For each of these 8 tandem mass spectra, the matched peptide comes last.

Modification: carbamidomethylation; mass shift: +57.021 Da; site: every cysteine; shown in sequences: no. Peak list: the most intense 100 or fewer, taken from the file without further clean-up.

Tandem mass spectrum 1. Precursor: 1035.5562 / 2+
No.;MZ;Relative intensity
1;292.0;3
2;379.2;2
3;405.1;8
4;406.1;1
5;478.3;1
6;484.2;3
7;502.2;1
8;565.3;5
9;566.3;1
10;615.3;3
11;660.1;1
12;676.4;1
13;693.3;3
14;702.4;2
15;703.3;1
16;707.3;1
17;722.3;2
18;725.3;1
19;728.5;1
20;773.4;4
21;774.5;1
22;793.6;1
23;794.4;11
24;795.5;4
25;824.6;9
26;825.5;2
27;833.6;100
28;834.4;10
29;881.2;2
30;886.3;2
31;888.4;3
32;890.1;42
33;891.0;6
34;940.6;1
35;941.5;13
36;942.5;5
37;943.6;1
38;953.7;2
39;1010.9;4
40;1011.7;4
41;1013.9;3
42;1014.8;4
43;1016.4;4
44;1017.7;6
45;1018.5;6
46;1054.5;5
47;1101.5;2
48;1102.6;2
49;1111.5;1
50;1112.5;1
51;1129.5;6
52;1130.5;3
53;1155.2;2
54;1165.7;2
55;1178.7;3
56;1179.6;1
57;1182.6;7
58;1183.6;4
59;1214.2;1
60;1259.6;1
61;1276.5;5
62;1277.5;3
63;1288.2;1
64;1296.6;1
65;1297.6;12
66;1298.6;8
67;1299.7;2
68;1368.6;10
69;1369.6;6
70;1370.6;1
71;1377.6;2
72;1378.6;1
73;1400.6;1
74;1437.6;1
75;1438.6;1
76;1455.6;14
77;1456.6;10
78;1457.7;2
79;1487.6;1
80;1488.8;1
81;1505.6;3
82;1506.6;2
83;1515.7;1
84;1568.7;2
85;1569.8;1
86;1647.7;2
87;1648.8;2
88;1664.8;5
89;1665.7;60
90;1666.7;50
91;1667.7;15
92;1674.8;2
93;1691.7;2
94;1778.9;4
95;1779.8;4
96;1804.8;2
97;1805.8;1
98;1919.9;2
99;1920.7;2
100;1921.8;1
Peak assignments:
ion	m/z
b2	292.0
b3	405.1
b3 M+1	406.1
b4-H2O	484.2
y5	565.3
y5 M+1	566.3
b5	615.3
y6	693.3
b7	773.4
b7 M+1	774.5
y7	794.4
y7 M+1	795.5
y15-H2O^2+	824.6
y15^2+	833.6
b8	888.4
y16^2+	890.1
y8	941.5
y8 M+1	942.5
b9	1016.4
y9	1054.5
b10	1129.5
b10 M+1	1130.5
y10	1182.6
y10 M+1	1183.6
b11	1276.5
b11 M+1	1277.5
y11	1297.6
y11 M+1	1298.6
y12	1368.6
y12 M+1	1369.6
b12	1377.6
b12 M+1	1378.6
y13	1455.6
y13 M+1	1456.6
b13	1505.6
b13 M+1	1506.6
y15-H2O	1647.7
y15	1665.7
y15 M+1	1666.7
b15	1691.7
y16	1778.9
y16 M+1	1779.8
Peptide call: YQIPLSADQLFTQSVLDK[+4.0251] (prob. 99%)
Cleavages seen: 12 of 17; Species: Homo sapiens; Residues the ladder does not order: Y1-Q2, P4-L5, S14-V15, L16-K18

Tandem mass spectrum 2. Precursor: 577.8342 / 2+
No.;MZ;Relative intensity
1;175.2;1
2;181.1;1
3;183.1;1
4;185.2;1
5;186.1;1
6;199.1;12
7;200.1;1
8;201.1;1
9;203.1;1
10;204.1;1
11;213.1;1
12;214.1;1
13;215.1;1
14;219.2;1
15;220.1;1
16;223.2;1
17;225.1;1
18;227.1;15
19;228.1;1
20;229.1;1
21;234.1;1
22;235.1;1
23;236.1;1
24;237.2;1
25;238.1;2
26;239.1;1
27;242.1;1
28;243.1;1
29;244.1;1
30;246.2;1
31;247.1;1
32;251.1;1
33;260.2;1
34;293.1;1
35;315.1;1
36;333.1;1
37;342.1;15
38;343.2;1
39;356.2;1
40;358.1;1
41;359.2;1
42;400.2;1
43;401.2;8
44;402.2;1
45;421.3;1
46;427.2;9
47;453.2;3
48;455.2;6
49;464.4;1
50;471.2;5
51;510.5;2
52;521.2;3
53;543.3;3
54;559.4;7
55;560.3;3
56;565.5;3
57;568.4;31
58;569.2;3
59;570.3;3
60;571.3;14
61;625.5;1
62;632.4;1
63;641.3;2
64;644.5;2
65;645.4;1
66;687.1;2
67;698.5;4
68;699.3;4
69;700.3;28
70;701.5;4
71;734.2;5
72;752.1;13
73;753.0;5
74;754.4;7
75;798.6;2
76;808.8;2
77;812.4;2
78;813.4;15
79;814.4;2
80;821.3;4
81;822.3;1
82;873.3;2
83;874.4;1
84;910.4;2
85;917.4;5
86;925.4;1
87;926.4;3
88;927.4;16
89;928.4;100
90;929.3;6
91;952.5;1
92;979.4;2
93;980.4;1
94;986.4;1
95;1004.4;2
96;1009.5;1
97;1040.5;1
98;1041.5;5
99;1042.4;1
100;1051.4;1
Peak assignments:
ion	m/z
a2	199.1
b2	227.1
y2	238.1
b3	342.1
y3	401.2
y3 M+1	402.2
a4	427.2
b4	455.2
y9^2+	521.2
prec-H2O^2+	568.4
y5	571.3
b6	641.3
y6	700.3
y6 M+1	701.5
b7	754.4
y7	813.4
y7 M+1	814.4
b8	917.4
y8	928.4
y8 M+1	929.3
b9	1004.4
y9	1041.5
y9 M+1	1042.4
Peptide call: LLDIEGLYSK[+4.0251] (prob. 99%)
Cleavages seen: 9 of 9; Species: Homo sapiens; Residues the ladder does not order: none

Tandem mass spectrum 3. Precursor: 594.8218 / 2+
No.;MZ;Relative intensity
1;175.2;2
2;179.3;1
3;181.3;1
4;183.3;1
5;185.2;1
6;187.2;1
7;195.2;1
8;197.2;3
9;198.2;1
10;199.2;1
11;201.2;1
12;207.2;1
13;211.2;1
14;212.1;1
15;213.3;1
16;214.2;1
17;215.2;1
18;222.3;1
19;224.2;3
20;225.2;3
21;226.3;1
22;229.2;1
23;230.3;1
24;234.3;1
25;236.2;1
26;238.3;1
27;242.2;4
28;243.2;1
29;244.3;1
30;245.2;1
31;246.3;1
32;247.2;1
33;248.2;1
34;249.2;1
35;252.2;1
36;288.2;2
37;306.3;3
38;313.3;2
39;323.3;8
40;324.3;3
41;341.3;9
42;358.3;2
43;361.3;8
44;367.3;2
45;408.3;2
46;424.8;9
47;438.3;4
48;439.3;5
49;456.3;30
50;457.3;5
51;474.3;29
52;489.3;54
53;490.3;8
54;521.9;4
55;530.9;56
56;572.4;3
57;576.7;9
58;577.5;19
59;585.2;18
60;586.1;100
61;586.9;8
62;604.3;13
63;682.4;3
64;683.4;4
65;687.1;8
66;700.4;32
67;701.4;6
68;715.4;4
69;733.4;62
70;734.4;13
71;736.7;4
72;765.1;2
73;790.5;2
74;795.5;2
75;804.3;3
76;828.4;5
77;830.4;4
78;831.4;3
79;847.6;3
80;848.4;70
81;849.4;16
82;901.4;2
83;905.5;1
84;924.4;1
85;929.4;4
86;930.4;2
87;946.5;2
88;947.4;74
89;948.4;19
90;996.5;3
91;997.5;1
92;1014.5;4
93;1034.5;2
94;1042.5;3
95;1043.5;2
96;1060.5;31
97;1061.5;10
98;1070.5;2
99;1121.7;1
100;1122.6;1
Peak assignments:
ion	m/z
b2-H2O	224.2
b2	242.2
a3	313.3
b3-H2O	323.3
b3	341.3
y2	361.3
y5^2+	367.3
y6^2+	424.8
b4-H2O	438.3
b4-NH3	439.3
b4	456.3
b4 M+1	457.3
y7^2+	474.3
y3	489.3
y3 M+1	490.3
y8^2+	530.9
prec-H2O^2+	586.1
y4	604.3
b6-H2O	682.4
b6-NH3	683.4
b6	700.4
b6 M+1	701.4
y5-H2O	715.4
y5	733.4
y5 M+1	734.4
b7	828.4
y6-H2O	830.4
y6	848.4
y6 M+1	849.4
y7-H2O	929.4
y7	947.4
y7 M+1	948.4
b8-H2O	996.5
b8	1014.5
y8-H2O	1042.5
y8	1060.5
y8 M+1	1061.5
Peptide call: KLVN[+0.9840]EDKWR (prob. 99%)
Cleavages seen: 8 of 8; Species: Homo sapiens; Residues the ladder does not order: none

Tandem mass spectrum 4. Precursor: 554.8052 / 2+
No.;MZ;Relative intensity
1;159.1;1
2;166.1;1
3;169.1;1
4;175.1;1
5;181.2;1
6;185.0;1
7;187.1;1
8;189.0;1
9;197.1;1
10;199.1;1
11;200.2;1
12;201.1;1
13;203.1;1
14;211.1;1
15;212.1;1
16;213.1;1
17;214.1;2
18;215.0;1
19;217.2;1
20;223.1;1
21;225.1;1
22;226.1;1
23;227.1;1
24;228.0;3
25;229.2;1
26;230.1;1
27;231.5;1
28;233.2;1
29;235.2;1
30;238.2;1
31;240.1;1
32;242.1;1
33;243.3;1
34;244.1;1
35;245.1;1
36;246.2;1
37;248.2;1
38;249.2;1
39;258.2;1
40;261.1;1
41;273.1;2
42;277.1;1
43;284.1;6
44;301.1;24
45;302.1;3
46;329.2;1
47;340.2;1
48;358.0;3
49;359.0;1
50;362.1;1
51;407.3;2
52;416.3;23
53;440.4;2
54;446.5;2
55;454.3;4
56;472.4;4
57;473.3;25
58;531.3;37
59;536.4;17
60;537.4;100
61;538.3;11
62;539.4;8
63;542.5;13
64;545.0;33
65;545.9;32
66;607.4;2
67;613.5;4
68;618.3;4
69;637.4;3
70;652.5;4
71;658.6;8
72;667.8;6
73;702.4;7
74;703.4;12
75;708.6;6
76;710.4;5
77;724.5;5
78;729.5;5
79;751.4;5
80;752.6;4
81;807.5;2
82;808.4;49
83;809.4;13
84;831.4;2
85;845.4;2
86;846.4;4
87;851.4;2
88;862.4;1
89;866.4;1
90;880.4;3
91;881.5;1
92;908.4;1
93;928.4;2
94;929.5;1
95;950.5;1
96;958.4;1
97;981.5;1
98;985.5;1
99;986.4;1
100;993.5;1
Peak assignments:
ion	m/z
a2	273.1
b2-NH3	284.1
b2	301.1
y8^2+	473.3
y4	538.3
y5	637.4
y6	751.4
y7	808.4
y7 M+1	809.4
Peptide call: YHGNVMLLR[+6.0201] (prob. 99%)
Cleavages seen: 5 of 8; Species: Homo sapiens; Residues the ladder does not order: M6-R9

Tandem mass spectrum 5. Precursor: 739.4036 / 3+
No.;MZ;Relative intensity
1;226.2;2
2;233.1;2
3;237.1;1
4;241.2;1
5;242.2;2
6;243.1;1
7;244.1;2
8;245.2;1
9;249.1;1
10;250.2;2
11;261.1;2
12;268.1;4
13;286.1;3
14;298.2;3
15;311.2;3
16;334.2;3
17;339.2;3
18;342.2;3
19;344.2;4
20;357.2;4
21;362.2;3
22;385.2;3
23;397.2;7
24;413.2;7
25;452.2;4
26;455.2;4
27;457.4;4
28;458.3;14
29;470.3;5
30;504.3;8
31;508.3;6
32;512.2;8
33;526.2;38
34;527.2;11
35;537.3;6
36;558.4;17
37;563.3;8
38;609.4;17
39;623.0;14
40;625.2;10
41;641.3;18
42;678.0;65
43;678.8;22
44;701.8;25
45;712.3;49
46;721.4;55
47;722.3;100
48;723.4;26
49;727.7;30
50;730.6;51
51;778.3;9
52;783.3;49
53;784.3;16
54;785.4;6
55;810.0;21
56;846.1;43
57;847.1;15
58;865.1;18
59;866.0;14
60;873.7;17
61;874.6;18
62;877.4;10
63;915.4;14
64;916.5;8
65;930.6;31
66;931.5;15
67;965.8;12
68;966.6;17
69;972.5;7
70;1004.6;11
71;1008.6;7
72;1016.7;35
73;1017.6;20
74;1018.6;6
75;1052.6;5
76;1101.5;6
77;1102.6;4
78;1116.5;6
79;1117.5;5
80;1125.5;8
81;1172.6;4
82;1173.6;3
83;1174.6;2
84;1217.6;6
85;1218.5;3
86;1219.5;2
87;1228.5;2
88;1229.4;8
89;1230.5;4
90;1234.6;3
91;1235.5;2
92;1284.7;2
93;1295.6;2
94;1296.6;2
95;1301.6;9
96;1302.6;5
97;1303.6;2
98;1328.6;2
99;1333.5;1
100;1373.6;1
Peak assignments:
ion	m/z
b3-H2O	268.1
b3	286.1
b4-H2O	339.2
b4	357.2
y3	397.2
y8^2+	458.3
b5	470.3
y4-H2O	508.3
y4	526.2
y4 M+1	527.2
y10^2+	558.4
y11^2+	623.0
y5	641.3
y18^3+	678.0
y19^3+	701.8
y6	712.3
b7	730.6
y7	783.3
y7 M+1	784.3
y14^2+	810.0
b16^2+	846.1
y15-H2O^2+	865.1
y15^2+	873.7
y8	915.4
y8 M+1	916.5
y16^2+	930.6
y17^2+	965.8
b9	972.5
y18^2+	1016.7
b10	1101.5
b10 M+1	1102.6
b11	1172.6
b11 M+1	1173.6
b12	1301.6
b12 M+1	1302.6
y12	1373.6
Peptide call: LATALQK[+4.0251]LEEAEK[+4.0251]AADESER[+6.0201] (prob. 99%)
Cleavages seen: 17 of 19; Residues the ladder does not order: S18-R20

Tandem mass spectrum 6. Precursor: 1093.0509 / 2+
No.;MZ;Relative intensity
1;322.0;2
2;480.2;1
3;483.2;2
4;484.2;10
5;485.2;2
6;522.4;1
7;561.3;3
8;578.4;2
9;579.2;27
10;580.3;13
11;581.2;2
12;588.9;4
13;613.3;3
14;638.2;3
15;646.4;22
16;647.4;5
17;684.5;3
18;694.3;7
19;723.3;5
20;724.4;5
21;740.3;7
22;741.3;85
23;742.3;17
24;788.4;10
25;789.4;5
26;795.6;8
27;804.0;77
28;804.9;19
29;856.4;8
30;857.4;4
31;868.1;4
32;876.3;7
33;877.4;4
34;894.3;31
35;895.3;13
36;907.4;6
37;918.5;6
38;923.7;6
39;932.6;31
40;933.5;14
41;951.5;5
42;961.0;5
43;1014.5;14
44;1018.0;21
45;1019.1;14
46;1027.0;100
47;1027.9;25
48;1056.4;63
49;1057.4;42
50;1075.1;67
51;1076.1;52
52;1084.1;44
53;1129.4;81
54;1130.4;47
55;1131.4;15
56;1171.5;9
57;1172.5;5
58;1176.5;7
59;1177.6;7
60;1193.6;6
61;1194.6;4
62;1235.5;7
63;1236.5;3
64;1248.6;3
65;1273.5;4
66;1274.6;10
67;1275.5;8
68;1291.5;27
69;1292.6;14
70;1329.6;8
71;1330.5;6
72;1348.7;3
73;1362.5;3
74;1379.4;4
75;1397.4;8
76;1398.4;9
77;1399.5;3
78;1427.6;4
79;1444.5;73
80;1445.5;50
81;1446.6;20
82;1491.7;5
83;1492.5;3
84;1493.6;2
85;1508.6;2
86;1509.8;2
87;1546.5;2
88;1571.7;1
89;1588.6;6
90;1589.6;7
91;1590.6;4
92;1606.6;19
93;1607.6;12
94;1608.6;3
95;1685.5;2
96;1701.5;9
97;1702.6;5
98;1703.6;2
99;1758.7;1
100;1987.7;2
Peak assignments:
ion	m/z
b4-H2O	480.2
y5	484.2
y5 M+1	485.2
y6	613.3
y7	684.5
y8-H2O	723.3
y8	741.3
y8 M+1	742.3
b6	788.4
b6 M+1	789.4
y9	856.4
b8	1014.5
y11	1056.4
y11 M+1	1057.4
prec-H2O^2+	1084.1
b9	1129.4
b9 M+1	1130.4
y12	1171.5
b11	1329.6
b11 M+1	1330.5
y14	1397.4
y14 M+1	1398.4
b12-NH3	1427.6
b12	1444.5
b12 M+1	1445.5
b15	1701.5
b15 M+1	1702.6
b16	1758.7
Peptide call: LQQQQR[+6.0201]PEDAEDGAEGGGK[+4.0251]R[+6.0201] (prob. 90%)
Cleavages seen: 9 of 19; Species: Homo sapiens; Residues the ladder does not order: L1-R6, P7-E8, A10-E11, G17-R20

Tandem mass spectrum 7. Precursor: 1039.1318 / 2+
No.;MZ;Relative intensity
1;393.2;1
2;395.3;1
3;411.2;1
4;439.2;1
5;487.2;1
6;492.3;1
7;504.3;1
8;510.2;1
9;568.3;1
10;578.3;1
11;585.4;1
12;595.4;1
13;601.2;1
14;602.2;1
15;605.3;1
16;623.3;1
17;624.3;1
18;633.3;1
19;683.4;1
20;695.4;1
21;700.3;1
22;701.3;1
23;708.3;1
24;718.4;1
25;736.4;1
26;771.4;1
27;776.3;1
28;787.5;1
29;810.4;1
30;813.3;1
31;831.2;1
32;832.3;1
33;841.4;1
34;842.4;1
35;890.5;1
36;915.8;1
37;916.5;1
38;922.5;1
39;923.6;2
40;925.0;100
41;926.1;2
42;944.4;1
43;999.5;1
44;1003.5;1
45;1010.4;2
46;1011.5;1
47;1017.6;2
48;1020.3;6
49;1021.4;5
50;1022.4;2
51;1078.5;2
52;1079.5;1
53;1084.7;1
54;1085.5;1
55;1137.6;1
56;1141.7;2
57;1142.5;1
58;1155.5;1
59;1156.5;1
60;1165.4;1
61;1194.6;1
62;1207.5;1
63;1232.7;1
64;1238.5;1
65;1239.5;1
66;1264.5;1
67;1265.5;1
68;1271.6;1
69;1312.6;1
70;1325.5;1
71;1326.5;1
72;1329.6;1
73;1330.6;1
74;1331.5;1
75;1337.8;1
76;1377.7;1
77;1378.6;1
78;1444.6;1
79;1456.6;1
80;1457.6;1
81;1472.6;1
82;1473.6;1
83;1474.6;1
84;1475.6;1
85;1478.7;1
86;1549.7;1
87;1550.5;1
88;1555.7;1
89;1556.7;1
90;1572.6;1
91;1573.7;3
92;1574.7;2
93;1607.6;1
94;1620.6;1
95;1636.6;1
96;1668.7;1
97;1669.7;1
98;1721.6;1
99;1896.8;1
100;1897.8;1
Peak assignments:
ion	m/z
y17^2+	925.0
y10	1078.5
y10 M+1	1079.5
y15	1573.7
y15 M+1	1574.7
Peptide call: IDLR[+6.0201]PVLGEGVPILASFLR[+6.0201] (prob. 90%)
Cleavages seen: 3 of 18; Species: Homo sapiens; Residues the ladder does not order: I1-D2, L3-R4, P5-E9, G10-R19

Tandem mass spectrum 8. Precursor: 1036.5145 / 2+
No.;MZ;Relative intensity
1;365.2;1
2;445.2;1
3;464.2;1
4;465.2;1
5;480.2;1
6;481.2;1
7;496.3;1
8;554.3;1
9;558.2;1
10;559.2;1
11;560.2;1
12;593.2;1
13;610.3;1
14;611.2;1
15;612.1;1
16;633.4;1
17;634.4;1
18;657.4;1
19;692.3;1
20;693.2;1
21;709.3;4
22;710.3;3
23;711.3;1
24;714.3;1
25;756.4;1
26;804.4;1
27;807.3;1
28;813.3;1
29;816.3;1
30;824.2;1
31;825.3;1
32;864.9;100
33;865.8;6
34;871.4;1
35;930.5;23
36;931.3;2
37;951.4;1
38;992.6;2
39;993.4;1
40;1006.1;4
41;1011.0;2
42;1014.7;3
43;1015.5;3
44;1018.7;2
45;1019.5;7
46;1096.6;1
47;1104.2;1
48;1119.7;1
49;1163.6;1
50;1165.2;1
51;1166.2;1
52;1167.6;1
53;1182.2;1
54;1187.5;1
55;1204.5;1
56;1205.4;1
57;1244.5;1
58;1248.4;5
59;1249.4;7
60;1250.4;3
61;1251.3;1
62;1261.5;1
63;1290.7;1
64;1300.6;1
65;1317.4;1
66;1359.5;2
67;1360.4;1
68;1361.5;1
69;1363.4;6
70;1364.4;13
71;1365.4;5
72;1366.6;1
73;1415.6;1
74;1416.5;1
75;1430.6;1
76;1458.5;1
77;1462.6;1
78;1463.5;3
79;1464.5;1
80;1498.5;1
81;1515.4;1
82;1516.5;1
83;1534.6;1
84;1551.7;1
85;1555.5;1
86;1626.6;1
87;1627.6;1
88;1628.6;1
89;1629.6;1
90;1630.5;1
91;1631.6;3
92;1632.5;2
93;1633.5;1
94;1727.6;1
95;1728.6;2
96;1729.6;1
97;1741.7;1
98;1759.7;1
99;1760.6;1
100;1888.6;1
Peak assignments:
ion	m/z
b7	709.3
y15^2+	864.9
y10	1248.4
y11	1363.4
Peptide call: VNMPPAVDPAEFFVLMER[+10.0083] (prob. 90%)
Cleavages seen: 3 of 17; Species: Homo sapiens; Residues the ladder does not order: V1-M3, P4-V7, P9-R18

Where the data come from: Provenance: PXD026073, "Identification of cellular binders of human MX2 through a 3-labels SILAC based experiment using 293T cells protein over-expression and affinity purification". Taxon: Homo sapiens. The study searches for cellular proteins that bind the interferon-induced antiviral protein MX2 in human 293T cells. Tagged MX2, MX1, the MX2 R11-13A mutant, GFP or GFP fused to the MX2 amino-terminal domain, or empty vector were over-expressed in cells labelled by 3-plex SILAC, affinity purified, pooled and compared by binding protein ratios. Proteolysis was carried out with trypsin. Mass spectrometer: LTQ Orbitrap Velos. MS2 resolution: low (0.5 m/z tolerance).